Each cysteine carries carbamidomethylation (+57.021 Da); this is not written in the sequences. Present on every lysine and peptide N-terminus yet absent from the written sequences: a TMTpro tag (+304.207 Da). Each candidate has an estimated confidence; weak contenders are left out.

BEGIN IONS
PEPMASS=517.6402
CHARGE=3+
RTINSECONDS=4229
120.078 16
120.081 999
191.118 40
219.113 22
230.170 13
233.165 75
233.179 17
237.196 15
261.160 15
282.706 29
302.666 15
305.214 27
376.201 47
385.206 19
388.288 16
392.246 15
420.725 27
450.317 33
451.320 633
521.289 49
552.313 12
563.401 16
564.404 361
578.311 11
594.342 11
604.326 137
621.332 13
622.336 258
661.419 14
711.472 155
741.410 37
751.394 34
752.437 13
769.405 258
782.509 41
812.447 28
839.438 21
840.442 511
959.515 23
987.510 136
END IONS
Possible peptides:
* SETFAFLK [almost certain, 99%]
Mods: only the fixed ones | Calculated monoisotopic mass: 1549.9001 Da | Explained intensity: 92% | Bond coverage: 7 of 7 | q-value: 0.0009
Annotated peaks:
F immonium	120.081
int FA-CO	191.118
int FA	219.113
int FL-CO	233.165
int FL	261.160
y2(2+)	282.706
intact tag	305.214
b1	392.246
y1	451.320
b2	521.289
y2	564.404
a3	594.342
b3-H2O	604.326
b3	622.336
y3	711.472
a4	741.410
b4-H2O	751.394
b4	769.405
y4	782.509
a5	812.447
b5	840.442
a6	959.515
b6	987.510

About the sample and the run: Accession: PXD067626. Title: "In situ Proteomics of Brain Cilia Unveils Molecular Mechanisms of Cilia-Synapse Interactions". Species: Mus musculus. Proteolysis: trypsin. MS2 fragmentation method: HCD.